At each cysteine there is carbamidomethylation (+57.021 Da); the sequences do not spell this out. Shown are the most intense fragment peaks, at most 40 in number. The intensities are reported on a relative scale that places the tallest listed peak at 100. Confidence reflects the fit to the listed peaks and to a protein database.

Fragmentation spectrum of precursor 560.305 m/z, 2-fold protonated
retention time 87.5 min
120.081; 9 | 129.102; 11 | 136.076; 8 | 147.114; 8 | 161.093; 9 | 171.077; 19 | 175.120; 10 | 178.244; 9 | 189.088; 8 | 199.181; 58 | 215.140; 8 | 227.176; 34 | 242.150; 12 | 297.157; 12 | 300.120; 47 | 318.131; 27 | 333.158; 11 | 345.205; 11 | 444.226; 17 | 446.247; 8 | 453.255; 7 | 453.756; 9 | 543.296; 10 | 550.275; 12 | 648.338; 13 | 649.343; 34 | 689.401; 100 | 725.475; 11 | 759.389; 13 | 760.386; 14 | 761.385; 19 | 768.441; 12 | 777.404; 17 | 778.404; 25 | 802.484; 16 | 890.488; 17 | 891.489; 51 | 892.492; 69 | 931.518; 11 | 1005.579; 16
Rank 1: STEIPAQFVK
Match confidence: 0.90
Chemical formula: C51H82N12O16
Calculated monoisotopic mass: 1118.5972 Da
Explained intensity: 37%
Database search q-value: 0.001
Source protein: TOG domain-containing protein (gcn-1, B3CJ34)
Ion assignments:
m/z 147.114: y1
m/z 689.401: y6
m/z 345.205: y6^2+
m/z 802.484: y7
m/z 189.088: b2
m/z 318.131: b3
m/z 129.102: y1-18
m/z 171.077: b2-18
m/z 300.120: b3-18
m/z 161.093: a2
m/z 297.157: int(PAQ)
m/z 444.226: int(PAQF)
m/z 543.296: int(PAQFV)
m/z 120.081: immonium F

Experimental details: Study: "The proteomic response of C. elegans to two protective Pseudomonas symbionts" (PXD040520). The origin of the sample is Caenorhabditis elegans. The sample: material: whole body; genotype: wild type; treatment: Pseudomonas lurida MYb11; time: 12 h post L4 (young adult); medium: peptone-free medium plates. The peptides come from proteins digested with trypsin. Which instrument and fragmentation? Orbitrap Fusion Lumos and HCD.